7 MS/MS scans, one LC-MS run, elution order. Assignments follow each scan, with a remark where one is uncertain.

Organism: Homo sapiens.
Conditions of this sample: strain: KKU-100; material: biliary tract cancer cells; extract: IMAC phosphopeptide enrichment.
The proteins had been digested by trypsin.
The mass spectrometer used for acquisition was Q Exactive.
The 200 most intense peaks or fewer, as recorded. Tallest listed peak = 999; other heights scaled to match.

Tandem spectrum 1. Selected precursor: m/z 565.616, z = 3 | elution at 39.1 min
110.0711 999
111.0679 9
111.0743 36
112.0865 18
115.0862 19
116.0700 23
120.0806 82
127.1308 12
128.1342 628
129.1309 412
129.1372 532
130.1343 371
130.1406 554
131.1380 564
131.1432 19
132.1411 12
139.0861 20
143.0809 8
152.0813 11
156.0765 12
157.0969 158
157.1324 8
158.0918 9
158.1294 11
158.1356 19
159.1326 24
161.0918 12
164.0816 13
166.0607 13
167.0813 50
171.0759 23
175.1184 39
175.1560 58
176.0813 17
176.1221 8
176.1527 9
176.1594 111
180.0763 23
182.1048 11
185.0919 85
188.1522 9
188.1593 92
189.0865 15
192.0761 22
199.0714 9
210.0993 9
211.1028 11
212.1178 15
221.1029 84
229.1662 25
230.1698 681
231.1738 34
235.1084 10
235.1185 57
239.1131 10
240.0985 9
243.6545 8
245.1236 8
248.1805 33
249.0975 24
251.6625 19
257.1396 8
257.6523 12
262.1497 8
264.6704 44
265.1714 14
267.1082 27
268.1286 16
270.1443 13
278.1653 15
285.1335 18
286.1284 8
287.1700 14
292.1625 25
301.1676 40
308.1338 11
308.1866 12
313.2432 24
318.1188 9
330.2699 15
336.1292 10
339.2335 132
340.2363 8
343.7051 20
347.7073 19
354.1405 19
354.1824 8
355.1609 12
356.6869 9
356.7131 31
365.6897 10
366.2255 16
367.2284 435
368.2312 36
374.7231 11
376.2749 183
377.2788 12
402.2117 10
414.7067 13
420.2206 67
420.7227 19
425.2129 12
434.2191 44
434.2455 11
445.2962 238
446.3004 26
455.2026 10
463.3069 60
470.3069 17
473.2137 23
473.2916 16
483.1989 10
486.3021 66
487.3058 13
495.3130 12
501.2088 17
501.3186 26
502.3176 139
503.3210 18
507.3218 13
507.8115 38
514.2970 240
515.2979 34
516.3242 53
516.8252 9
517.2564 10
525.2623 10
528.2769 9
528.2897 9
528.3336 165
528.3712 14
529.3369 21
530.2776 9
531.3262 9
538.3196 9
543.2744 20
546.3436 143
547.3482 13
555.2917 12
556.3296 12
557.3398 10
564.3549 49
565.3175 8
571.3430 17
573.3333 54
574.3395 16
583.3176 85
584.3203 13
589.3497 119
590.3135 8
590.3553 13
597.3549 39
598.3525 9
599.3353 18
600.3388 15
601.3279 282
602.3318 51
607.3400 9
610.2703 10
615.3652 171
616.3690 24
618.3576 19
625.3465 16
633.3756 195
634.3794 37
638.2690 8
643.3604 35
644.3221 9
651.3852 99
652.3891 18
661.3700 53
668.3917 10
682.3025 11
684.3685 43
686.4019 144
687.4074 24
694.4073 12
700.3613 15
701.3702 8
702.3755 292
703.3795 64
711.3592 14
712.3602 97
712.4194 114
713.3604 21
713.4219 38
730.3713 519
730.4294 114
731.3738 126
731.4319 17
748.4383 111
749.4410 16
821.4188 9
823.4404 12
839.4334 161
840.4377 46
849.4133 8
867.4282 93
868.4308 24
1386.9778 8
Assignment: (tmt)-HFSEHPSTS(ph)K(tmt)
Reliability: favoured, 75%
Could also be: (tmt)-HFSEHPST(ph)SK(tmt) (outside chance, 20%)
From protein: 17S U2 SnRNP complex component HTATSF1 (HTATSF1, O43719); Protein positions: 401-410; Species: Homo sapiens
Fragment assignments for the leading candidate: 376.2749 is y1, 543.2744 is y2, 644.3221 is y3, 414.7067 is y5(2+), 367.2284 is b1, 514.2970 is b2, 257.6523 is b2(2+), 601.3279 is b3, 301.1676 is b3(2+), 730.3713 is b4, 365.6897 is b4(2+), 867.4282 is b5, 434.2191 is b5(2+), 445.2962 is y2-98, 525.2623 is y2-18, 546.3436 is y3-98, 633.3756 is y4-98, 730.4294 is y5-98, 434.2455 is y6-98(2+), 583.3176 is b3-18, 292.1625 is b3-18(2+), 712.3602 is b4-18, 356.6869 is b4-18(2+), 849.4133 is b5-18, 425.2129 is b5-18(2+), 517.2564 is b7-18(2+), 339.2335 is a1, 486.3021 is a2, 573.3333 is a3, 702.3755 is a4, 839.4334 is a5, 157.0969 is internal PS-28, 161.0918 is internal ST-28, 167.0813 is internal PS-18, 171.0759 is internal ST-18, 185.0919 is internal PS, 189.0865 is internal ST, 235.1084 is internal FS, 235.1185 is internal HP, 239.1131 is internal EH-28, 249.0975 is internal EH-18, 267.1082 is internal EH, 336.1292 is internal SEH-18, 354.1405 is internal SEH, 501.2088 is internal FSEH, 110.0711 is H immonium, 120.0806 is F immonium, 230.1698 is whole tag, 127.1308 is reporter ion, 128.1342 is reporter ion, 129.1309 is reporter ion, 129.1372 is reporter ion, 130.1343 is reporter ion, 130.1406 is reporter ion, 131.1380 is reporter ion, 131.1432 is reporter ion, 111.0743 is H immonium 13C, 132.1411 is reporter ion 13C, 231.1738 is whole tag 13C, 340.2363 is a1 13C, 368.2312 is b1 13C, 377.2788 is y1 13C, 446.3004 is y2-98 13C, 487.3058 is a2 13C, 515.2979 is b2 13C, 547.3482 is y3-98 13C, 574.3395 is a3 13C, 584.3203 is b3-18 13C, 602.3318 is b3 13C, 634.3794 is y4-98 13C, 703.3795 is a4 13C, 713.3604 is b4-18 13C, 731.3738 is b4 13C, 731.4319 is y5-98 13C, 840.4377 is a5 13C, 868.4308 is b5 13C

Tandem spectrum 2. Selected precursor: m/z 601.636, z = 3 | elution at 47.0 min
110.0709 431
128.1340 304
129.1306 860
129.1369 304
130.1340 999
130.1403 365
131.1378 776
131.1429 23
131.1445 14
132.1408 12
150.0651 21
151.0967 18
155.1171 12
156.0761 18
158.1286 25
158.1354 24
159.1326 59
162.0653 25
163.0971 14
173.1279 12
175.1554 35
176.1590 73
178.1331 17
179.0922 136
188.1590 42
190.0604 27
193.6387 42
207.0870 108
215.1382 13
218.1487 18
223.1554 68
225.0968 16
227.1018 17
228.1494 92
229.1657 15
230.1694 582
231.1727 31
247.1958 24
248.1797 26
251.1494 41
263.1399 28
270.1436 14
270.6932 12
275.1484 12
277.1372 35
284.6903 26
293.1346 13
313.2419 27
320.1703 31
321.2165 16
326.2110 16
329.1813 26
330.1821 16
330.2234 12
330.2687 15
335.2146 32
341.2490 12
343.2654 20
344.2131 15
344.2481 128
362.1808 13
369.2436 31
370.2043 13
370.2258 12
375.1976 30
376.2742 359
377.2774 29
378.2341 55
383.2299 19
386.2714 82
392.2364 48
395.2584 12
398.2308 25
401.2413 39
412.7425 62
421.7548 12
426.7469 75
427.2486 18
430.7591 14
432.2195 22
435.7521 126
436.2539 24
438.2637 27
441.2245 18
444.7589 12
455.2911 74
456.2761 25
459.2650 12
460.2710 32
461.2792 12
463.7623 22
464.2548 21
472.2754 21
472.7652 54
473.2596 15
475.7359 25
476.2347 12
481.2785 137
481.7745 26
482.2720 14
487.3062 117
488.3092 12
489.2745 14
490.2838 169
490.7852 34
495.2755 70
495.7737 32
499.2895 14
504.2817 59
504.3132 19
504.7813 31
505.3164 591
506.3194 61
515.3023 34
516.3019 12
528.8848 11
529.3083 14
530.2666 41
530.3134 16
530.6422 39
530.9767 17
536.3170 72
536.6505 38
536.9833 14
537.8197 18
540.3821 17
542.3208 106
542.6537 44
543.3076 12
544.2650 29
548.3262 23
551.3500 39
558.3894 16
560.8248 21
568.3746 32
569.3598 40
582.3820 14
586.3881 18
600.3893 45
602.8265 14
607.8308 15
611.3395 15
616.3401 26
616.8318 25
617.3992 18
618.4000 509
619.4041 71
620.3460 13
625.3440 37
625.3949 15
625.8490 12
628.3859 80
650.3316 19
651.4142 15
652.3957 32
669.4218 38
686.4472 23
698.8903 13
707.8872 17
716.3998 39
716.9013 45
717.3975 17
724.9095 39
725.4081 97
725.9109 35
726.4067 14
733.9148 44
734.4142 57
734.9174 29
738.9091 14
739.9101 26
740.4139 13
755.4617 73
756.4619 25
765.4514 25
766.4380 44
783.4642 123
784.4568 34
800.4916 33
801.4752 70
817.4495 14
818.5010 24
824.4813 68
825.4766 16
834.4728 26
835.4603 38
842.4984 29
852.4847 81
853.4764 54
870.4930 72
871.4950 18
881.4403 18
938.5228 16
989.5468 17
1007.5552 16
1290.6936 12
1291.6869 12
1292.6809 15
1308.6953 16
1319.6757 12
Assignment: (tmt)-RS(ph)LTNS(ph)HLEK(tmt)
Reliability: favoured, 65%
Could also be: (tmt)-RSLT(ph)NS(ph)HLEK(tmt) (outside chance, 30%)
From protein: Sodium-coupled neutral amino acid symporter 1 (SLC38A1, Q9H2H9); Protein positions: 51-60; Species: Homo sapiens
Fragment assignments for the leading candidate: 376.2742 is y1, 505.3164 is y2, 618.4000 is y3, 755.4617 is y4, 378.2341 is y4(2+), 386.2714 is b1, 193.6387 is b1(2+), 277.1372 is b2(2+), 881.4403 is b5, 441.2245 is b5(2+), 487.3062 is y2-18, 600.3893 is y3-18, 824.4813 is y5-98, 412.7425 is y5-98(2+), 938.5228 is y6-98, 455.2911 is b2-98, 228.1494 is b2-98(2+), 568.3746 is b3-98, 284.6903 is b3-98(2+), 669.4218 is b4-98, 335.2146 is b4-98(2+), 375.1976 is b4-18(2+), 783.4642 is b5-98, 392.2364 is b5-98(2+), 432.2195 is b5-18(2+), 475.7359 is b6-98(2+), 544.2650 is b7-98(2+), 215.1382 is internal LT, 223.1554 is internal HL-28, 251.1494 is internal HL, 329.1813 is internal LTN, 110.0709 is H immonium, 230.1694 is whole tag, 128.1340 is reporter ion, 129.1306 is reporter ion, 129.1369 is reporter ion, 130.1340 is reporter ion, 130.1403 is reporter ion, 131.1378 is reporter ion, 131.1429 is reporter ion, 131.1445 is reporter ion, 132.1408 is reporter ion 13C, 231.1727 is whole tag 13C, 377.2774 is y1 13C, 476.2347 is b6-98(2+) 13C, 488.3092 is y2-18 13C, 506.3194 is y2 13C, 619.4041 is y3 13C, 756.4619 is y4 13C

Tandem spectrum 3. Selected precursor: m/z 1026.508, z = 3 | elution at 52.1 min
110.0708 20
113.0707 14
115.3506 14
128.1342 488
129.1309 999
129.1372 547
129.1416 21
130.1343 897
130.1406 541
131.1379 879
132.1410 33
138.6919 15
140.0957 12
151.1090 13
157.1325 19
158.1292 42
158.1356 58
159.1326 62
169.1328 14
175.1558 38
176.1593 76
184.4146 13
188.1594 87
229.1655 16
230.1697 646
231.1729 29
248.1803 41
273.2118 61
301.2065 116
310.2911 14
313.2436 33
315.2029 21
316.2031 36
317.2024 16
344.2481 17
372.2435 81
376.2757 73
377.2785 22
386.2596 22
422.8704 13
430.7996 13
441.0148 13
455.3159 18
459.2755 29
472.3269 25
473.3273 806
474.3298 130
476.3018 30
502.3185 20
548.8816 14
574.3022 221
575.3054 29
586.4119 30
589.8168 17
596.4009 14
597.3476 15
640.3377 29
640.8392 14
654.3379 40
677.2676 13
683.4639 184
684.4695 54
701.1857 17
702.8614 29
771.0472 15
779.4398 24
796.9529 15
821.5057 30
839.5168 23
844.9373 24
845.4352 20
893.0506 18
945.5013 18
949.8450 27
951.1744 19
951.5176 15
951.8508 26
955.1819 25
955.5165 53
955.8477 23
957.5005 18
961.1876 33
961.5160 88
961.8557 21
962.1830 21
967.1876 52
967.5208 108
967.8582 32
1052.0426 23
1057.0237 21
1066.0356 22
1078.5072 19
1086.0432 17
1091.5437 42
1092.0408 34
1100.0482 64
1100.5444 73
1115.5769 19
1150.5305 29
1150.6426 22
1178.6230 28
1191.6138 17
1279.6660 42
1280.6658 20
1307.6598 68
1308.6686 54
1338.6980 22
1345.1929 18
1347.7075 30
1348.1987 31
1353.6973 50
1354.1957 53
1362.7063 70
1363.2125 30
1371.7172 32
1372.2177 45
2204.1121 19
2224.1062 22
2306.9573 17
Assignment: (tmt)-AASDSC(cam)K(tmt)EPVANS(ph)RESS(ph)PLPK(tmt)
Reliability: probable, 85%
Could also be: (tmt)-AASDSC(cam)K(tmt)EPVANS(ph)RES(ph)SPLPK(tmt) (outside chance, 15%)
Explained intensity: 75%; Bond coverage: 12 of 20; From protein: Zinc finger protein 532 (ZNF532, Q9HCE3); Protein positions: 282-302; Species: Homo sapiens
Fragment assignments for the leading candidate: 376.2757 is y1, 473.3273 is y2, 586.4119 is y3, 683.4639 is y4, 301.2065 is b1, 372.2435 is b2, 459.2755 is b3, 574.3022 is b4, 1178.6230 is b7, 589.8168 is b7(2+), 1307.6598 is b8, 654.3379 is b8(2+), 702.8614 is b9(2+), 844.9373 is b12(2+), 455.3159 is y2-18, 839.5168 is y6-98, 957.5005 is b14-98(2+), 273.2118 is a1, 344.2481 is a2, 1279.6660 is a8, 230.1697 is whole tag, 128.1342 is reporter ion, 129.1309 is reporter ion, 129.1372 is reporter ion, 129.1416 is reporter ion, 130.1343 is reporter ion, 130.1406 is reporter ion, 131.1379 is reporter ion, 132.1410 is reporter ion 13C, 231.1729 is whole tag 13C, 377.2785 is y1 13C, 474.3298 is y2 13C, 575.3054 is b4 13C, 684.4695 is y4 13C, 845.4352 is b12(2+) 13C, 1280.6658 is a8 13C, 1308.6686 is b8 13C

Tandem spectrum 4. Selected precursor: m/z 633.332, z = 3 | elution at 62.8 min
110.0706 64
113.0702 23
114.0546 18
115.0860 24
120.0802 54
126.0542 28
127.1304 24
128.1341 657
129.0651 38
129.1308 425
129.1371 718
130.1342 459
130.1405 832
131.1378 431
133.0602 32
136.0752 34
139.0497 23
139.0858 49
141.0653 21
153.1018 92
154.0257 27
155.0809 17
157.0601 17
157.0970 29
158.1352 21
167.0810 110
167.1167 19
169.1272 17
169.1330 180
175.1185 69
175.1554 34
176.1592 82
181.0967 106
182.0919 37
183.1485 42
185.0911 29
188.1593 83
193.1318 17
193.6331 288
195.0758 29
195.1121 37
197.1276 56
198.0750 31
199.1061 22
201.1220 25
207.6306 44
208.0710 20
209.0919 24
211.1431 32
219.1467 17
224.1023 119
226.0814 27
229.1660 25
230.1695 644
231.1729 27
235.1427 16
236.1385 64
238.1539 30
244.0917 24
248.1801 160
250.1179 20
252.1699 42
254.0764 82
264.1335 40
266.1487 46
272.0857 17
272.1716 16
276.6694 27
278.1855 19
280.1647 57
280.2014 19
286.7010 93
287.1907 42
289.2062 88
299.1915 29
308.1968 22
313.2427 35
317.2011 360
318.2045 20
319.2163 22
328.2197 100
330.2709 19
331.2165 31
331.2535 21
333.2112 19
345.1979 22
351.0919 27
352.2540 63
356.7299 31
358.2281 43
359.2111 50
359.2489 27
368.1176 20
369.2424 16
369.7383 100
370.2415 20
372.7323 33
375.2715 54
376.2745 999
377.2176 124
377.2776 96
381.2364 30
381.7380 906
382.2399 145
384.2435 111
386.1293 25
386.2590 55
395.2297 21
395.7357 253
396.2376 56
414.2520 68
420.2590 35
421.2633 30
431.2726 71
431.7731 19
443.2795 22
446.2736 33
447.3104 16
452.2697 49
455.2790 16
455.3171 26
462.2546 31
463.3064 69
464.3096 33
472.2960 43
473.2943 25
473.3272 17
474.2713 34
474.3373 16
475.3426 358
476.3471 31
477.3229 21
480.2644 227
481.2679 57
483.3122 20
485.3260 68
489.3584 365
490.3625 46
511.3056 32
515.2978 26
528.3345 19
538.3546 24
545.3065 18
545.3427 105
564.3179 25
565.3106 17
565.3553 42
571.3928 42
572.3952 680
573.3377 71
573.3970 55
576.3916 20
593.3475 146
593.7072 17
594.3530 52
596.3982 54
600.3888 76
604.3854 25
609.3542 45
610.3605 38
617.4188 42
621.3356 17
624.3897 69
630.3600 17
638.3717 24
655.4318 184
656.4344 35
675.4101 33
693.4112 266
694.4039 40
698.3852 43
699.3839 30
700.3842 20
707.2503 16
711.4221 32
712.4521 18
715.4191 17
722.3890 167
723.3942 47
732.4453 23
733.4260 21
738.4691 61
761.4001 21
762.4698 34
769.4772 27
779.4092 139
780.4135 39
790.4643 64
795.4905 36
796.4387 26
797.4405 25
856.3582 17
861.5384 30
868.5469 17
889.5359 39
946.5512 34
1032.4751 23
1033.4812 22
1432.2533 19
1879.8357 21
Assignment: (tmt)-SPPLS(ph)PVGTT(ph)PVK(tmt)
Reliability: probable, 95%
Explained intensity: 48%; Bond coverage: 7 of 12; From protein: Ashwin (C2orf49, Q9BVC5); Protein positions: 189-201; Species: Homo sapiens
Fragment assignments: 376.2745 is y1, 475.3426 is y2, 572.3952 is y3, 286.7010 is y3(2+), 317.2011 is b1, 414.2520 is b2, 511.3056 is b3, 624.3897 is b4, 359.2489 is y1-17, 278.1855 is y3-17(2+), 655.4318 is y4-98, 328.2197 is y4-98(2+), 693.4112 is b5-98, 790.4643 is b6-98, 889.5359 is b7-98, 946.5512 is b8-98, 289.2062 is a1, 386.2590 is a2, 483.3122 is a3, 596.3982 is a4, 308.1968 is internal PPL, 230.1695 is whole tag, 127.1304 is reporter ion, 128.1341 is reporter ion, 129.1308 is reporter ion, 129.1371 is reporter ion, 130.1342 is reporter ion, 130.1405 is reporter ion, 131.1378 is reporter ion, 231.1729 is whole tag 13C, 318.2045 is b1 13C, 377.2776 is y1 13C, 476.3471 is y2 13C, 573.3970 is y3 13C, 656.4344 is y4-98 13C

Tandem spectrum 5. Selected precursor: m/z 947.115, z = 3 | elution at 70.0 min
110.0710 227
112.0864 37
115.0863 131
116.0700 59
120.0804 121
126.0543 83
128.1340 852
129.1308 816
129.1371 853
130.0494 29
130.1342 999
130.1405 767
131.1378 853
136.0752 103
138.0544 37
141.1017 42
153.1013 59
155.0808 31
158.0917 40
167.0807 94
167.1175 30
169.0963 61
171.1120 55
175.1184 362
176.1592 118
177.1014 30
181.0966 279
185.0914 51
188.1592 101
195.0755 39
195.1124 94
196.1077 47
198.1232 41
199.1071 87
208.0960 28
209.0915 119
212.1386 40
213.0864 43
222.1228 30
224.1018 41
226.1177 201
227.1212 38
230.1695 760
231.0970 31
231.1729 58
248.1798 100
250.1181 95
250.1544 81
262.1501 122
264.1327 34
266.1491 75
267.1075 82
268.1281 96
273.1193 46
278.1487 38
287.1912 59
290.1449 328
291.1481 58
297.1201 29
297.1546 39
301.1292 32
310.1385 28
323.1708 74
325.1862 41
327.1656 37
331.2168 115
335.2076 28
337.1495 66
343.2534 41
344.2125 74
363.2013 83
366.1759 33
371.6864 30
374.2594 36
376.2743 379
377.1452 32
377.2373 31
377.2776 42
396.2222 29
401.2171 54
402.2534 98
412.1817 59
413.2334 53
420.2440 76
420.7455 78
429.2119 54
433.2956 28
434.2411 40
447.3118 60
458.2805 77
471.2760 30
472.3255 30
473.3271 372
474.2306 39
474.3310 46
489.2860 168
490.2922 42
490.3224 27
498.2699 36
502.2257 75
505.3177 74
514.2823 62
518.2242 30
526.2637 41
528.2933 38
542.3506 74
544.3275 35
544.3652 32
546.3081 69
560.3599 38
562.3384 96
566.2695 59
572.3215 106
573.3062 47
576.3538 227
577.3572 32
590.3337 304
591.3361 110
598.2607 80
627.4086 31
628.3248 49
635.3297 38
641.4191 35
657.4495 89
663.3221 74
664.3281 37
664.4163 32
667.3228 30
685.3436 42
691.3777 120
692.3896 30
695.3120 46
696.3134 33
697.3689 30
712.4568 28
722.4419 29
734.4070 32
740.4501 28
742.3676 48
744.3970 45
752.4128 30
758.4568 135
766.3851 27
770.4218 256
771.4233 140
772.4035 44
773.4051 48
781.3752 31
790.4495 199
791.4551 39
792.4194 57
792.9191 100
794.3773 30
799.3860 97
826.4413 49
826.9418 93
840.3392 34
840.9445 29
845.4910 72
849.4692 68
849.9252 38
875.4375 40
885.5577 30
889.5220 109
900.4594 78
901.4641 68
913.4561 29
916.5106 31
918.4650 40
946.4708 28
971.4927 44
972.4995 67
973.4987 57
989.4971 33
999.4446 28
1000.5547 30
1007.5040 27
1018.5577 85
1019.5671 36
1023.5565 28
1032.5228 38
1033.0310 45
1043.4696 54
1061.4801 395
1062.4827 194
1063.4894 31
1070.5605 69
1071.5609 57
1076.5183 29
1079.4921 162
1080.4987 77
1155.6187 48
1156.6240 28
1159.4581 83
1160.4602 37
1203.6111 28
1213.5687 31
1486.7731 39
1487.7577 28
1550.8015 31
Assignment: (tmt)-GGS(ph)TGGGGGFDPPPAYHEVVDAEK(tmt)
Reliability: favoured, 80%
Could also be: (tmt)-GGST(ph)GGGGGFDPPPAYHEVVDAEK(tmt) (outside chance, 20%)
From protein: Ubiquitin carboxyl-terminal hydrolase 24 (USP24, Q9UPU5); Protein positions: 86-109; Species: Homo sapiens
Fragment assignments for the leading candidate: 376.2743 is y1, 505.3177 is y2, 576.3538 is y3, 691.3777 is y4, 790.4495 is y5, 889.5220 is y6, 1018.5577 is y7, 1155.6187 is y8, 1486.7731 is y11, 792.4194 is y12(2+), 840.9445 is y13(2+), 287.1912 is b1, 344.2125 is b2, 840.3392 is b8, 1159.4581 is b11, 1000.5547 is y7-18, 413.2334 is b3-98, 514.2823 is b4-98, 628.3248 is b6-98, 685.3436 is b7-98, 742.3676 is b8-98, 799.3860 is b9-98, 1061.4801 is b11-98, 266.1491 is internal PPA, 273.1193 is internal TGGG, 310.1385 is internal DPP, 363.2013 is internal PPPA, 366.1759 is internal HEV, 377.1452 is internal GGFD, 429.2119 is internal PPAY, 526.2637 is internal PPPAY, 566.2695 is internal PPAYH, 598.2607 is internal PAYHE, 663.3221 is internal PPPAYH, 695.3120 is internal PPAYHE, 110.0710 is H immonium, 120.0804 is F immonium, 136.0752 is Y immonium, 230.1695 is whole tag, 128.1340 is reporter ion, 129.1308 is reporter ion, 129.1371 is reporter ion, 130.1342 is reporter ion, 130.1405 is reporter ion, 131.1378 is reporter ion, 231.1729 is whole tag 13C, 377.2776 is y1 13C, 577.3572 is y3 13C, 664.3281 is internal PPPAYH 13C, 696.3134 is internal PPAYHE 13C, 791.4551 is y5 13C, 792.9191 is y12(2+) 13C, 1019.5671 is y7 13C, 1062.4827 is b11-98 13C, 1063.4894 is b11-98 13C2, 1156.6240 is y8 13C, 1160.4602 is b11 13C

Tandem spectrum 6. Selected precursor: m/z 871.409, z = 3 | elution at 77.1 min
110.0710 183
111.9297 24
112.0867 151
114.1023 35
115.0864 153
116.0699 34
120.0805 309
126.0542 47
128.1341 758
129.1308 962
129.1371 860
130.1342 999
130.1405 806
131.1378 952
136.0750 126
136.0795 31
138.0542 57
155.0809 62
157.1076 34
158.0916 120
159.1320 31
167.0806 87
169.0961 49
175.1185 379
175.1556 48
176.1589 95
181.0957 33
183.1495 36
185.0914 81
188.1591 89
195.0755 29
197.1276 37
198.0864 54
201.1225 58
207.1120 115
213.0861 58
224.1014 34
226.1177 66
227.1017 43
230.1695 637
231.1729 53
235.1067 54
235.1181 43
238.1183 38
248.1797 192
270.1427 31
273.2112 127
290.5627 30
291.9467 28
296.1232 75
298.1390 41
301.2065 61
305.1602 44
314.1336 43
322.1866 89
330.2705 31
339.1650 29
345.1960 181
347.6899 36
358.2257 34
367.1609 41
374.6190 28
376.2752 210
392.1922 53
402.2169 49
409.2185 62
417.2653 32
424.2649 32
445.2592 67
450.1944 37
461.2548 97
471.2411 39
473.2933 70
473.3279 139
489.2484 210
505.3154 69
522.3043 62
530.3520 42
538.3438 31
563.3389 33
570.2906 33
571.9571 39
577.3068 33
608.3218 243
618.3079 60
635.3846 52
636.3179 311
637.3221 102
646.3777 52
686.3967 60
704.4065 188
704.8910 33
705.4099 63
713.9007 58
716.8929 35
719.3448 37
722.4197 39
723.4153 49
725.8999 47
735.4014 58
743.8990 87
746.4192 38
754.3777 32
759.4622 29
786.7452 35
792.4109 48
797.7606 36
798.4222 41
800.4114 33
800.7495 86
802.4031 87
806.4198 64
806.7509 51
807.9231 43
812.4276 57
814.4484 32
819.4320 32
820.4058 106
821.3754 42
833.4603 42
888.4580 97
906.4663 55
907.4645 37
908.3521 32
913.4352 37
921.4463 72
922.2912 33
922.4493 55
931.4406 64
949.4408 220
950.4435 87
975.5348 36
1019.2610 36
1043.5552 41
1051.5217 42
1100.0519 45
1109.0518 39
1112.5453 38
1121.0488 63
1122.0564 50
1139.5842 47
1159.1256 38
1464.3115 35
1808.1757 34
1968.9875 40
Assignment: (tmt)-DGSFPSEPGLRRS(ph)DS(ph)LLSFR
Reliability: favoured, 75%
Could also be: (tmt)-DGSFPS(ph)EPGLRRSDS(ph)LLSFR (outside chance, 10%); (tmt)-DGSFPS(ph)EPGLRRS(ph)DSLLSFR (outside chance, 10%)
From protein: Cdc42 effector protein 1 (CDC42EP1, Q00587); Protein positions: 178-197; Species: Homo sapiens
Fragment assignments for the leading candidate: 175.1185 is y1, 322.1866 is y2, 409.2185 is y3, 522.3043 is y4, 635.3846 is y5, 345.1960 is b1, 402.2169 is b2, 489.2484 is b3, 636.3179 is b4, 820.4058 is b6, 949.4408 is b7, 157.1076 is y1-18, 158.0916 is y1-17, 305.1602 is y2-17, 392.1922 is y3-17, 704.4065 is y6-98, 819.4320 is y7-98, 471.2411 is b3-18, 618.3079 is b4-18, 931.4406 is b7-18, 461.2548 is a3, 608.3218 is a4, 792.4109 is a6, 921.4463 is a7, 296.1232 is internal PSE-18, 314.1336 is internal PSE, 424.2649 is internal PGLR, 112.0867 is R-17 immonium, 120.0805 is F immonium, 230.1695 is whole tag, 128.1341 is reporter ion, 129.1308 is reporter ion, 129.1371 is reporter ion, 130.1342 is reporter ion, 130.1405 is reporter ion, 131.1378 is reporter ion, 231.1729 is whole tag 13C, 637.3221 is b4 13C, 705.4099 is y6-98 13C, 922.4493 is a7 13C, 950.4435 is b7 13C

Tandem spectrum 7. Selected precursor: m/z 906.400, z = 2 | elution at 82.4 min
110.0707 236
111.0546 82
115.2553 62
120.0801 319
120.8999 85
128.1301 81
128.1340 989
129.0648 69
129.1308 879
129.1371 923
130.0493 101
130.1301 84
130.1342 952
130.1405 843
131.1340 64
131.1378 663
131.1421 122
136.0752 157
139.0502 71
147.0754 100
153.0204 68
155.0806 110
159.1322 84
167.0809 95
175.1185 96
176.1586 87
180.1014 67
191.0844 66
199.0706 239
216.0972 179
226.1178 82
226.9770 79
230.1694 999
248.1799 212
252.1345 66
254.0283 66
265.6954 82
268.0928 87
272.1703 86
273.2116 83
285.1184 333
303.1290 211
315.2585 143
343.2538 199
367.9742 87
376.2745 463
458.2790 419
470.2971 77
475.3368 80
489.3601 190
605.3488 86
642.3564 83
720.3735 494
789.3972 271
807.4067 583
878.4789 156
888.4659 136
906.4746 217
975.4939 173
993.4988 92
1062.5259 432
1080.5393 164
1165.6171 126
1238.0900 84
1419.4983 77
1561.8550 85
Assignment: (tmt)-IDFDSVSSIM(ox)ASS(ph)Q
Reliability: probable, 85%
Could also be: (tmt)-IDFDSVSSIM(ox)AS(ph)SQ (outside chance, 10%)
Explained intensity: 70%; Bond coverage: 8 of 13; From protein: Eukaryotic translation initiation factor 3 subunit K (EIF3K, Q9UBQ5); Protein positions: 205-218; Species: Homo sapiens
Fragment assignments for the leading candidate: 147.0754 is y1, 343.2538 is b1, 458.2790 is b2, 605.3488 is b3, 720.3735 is b4, 807.4067 is b5, 993.4988 is b7, 1080.5393 is b8, 129.0648 is y1-18, 216.0972 is y2-98, 303.1290 is y3-98, 789.3972 is b5-18, 888.4659 is b6-18, 975.4939 is b7-18, 1062.5259 is b8-18, 315.2585 is a1, 120.0801 is F immonium, 230.1694 is whole tag, 128.1301 is reporter ion, 128.1340 is reporter ion, 129.1308 is reporter ion, 129.1371 is reporter ion, 130.1301 is reporter ion, 130.1342 is reporter ion, 130.1405 is reporter ion, 131.1340 is reporter ion, 131.1378 is reporter ion, 131.1421 is reporter ion